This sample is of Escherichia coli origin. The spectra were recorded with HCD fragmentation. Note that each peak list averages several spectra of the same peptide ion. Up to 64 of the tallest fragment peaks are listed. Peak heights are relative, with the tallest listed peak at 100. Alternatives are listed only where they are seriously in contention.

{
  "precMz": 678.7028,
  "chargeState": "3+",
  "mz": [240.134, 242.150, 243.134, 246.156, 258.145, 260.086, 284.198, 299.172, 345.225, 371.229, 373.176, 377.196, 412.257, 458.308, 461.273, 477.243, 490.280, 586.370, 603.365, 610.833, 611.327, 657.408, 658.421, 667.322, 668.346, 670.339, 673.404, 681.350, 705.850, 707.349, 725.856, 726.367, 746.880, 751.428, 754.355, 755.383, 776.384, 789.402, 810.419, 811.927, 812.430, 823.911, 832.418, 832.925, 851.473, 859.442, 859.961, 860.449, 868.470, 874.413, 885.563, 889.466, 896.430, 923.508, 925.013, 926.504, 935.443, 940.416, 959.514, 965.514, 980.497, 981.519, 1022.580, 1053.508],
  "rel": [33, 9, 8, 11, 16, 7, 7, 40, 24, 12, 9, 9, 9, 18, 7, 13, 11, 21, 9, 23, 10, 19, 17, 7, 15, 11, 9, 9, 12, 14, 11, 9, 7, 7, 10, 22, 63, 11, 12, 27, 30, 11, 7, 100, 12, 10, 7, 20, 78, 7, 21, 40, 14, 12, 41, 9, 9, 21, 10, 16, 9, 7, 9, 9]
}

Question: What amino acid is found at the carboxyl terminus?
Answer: That is lysine (K).

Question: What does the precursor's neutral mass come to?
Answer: The calculation (m/z − 1.00728) × 3 returns 2033.087 Da.

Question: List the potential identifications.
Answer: NAILIVEFAKDLMDKEGK - 99%

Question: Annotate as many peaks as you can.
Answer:
299.17,b3
373.18,internal-DKE
412.26,b4
461.27,y4
705.85,y12 2+
707.35,y6
746.88,y13-NH3 2+
755.38,y13 2+
811.93,y14 2+
812.43,y14 2+ M+1
851.47,b15 2+
859.96,y15-NH3 2+
868.47,y15 2+
925.01,y16 2+
935.44,y8